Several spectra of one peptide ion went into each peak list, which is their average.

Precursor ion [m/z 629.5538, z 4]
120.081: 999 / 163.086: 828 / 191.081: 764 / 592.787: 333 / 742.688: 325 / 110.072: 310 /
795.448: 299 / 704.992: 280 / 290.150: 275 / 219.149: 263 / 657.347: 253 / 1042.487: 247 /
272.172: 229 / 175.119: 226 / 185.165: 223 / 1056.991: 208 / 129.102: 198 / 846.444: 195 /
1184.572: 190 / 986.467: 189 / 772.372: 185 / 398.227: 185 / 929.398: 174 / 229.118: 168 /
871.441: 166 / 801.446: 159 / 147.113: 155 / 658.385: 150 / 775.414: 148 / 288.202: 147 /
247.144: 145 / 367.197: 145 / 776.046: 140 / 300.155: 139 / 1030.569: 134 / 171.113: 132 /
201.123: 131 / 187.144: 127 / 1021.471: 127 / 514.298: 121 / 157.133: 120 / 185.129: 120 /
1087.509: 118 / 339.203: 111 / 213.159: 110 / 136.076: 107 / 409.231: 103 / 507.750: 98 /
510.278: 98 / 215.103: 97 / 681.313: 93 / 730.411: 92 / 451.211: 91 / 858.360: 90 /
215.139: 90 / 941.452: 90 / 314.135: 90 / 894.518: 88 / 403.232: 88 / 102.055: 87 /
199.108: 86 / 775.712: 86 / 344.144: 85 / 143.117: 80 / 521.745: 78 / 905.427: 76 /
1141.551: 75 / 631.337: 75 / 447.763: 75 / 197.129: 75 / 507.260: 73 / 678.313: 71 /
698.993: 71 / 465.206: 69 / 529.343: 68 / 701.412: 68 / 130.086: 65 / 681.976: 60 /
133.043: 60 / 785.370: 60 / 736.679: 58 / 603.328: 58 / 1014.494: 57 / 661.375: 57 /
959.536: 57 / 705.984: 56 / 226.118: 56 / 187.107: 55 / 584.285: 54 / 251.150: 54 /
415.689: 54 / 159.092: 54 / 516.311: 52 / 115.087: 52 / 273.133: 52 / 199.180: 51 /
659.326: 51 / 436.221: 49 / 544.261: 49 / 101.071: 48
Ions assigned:
- 110.072: imm H
- 120.081: imm F
- 133.043: imm C(cam)
- 136.076: imm Y
- 157.133: int. IA-28
- 163.086: a1
- 171.113: int. PT-28
- 175.119: y1
- 185.129: int. IA
- 185.165: int. VI-28
- 187.107: int. DV-28
- 191.081: b1
- 199.108: int. PT
- 213.159: int. VI
- 215.103: int. DV
- 272.172: y2
- 290.150: b2
- 314.135: int. PTD
- 403.232: b3
- 409.231: y3
- 436.221: y7^2
- 510.278: y4
- 544.261: y9^2
- 592.787: y10^2
- 657.347: y5
- 681.313: y17^3
- 704.992: y18^3
- 742.688: y19^3
- 772.372: y6
- 775.712: y20^3
- 776.046: y20^3 13C
- 871.441: y7
- 941.452: y16^2
- 986.467: y8
- 1021.471: y17^2
- 1056.991: y18^2
- 1087.509: y9
- 1184.572: y10
Rank 1: (+43.01)-FVIAC(+57.02)GSRPYHPTDVDFTHPR 99%
Formula: C112H163N33O32S; Calculated mass: 2514.1863 Da; Share of listed intensity explained: 56%; Species: Escherichia coli

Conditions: Organism of origin: Escherichia coli. Fragmentation = HCD.